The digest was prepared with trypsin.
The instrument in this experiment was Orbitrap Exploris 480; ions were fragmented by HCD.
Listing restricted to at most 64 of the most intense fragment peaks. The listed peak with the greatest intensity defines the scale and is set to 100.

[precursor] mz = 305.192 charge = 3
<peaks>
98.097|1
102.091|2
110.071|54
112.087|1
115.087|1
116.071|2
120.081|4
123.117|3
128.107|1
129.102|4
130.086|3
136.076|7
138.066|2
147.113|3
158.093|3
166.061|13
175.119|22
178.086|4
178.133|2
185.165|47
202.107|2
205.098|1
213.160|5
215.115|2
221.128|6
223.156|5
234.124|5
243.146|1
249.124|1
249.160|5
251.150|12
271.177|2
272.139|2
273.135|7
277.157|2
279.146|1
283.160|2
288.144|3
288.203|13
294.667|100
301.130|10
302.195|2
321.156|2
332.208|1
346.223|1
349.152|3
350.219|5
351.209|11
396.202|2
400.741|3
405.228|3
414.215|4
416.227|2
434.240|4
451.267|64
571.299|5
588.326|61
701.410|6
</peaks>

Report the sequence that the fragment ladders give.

The precursor m/z of 305.192 at charge 3+ translates to a neutral mass of 912.554 Da.

Reading the y ions from the C-terminus, with water plus a proton (19.018) as the start:
y1 175.119: +156.101 = R
y2 288.203: +113.084 = L/I
y3 451.267: +163.064 = Y
y4 588.326: +137.059 = H
y5 701.410: +113.084 = L/I
From: last y ion; to: whole peptide (MH+); difference: 212.15 = a gap, perhaps L/I + V

These singly charged ions give only part of the sequence: <gap 212.15>LHYLR. L = Leu or Ile.

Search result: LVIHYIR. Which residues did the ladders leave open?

- LV: calculated 212.152, observed 212.15
The peptide's calculated mass is 912.555 Da.

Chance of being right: 0.99
Ion assignments:
175.119,y1 +R
288.203,y2 +I
451.267,y3 +Y
588.326,y4 +H
294.667,y4^2
701.410,y5 +I
351.209,y5^2
400.741,y6^2 +V
213.160,b2 +LV
158.093,y1-NH3
271.177,y2-NH3
434.240,y3-NH3
571.299,y4-NH3
185.165,a2
223.156,IH-CO internal
249.160,YI-CO internal
251.150,IH internal
273.135,HY-CO internal
277.157,YI internal
301.130,HY internal
350.219,VIH internal
414.215,IHY internal
110.071,imm. H
112.087,imm. R-NH3
136.076,imm. Y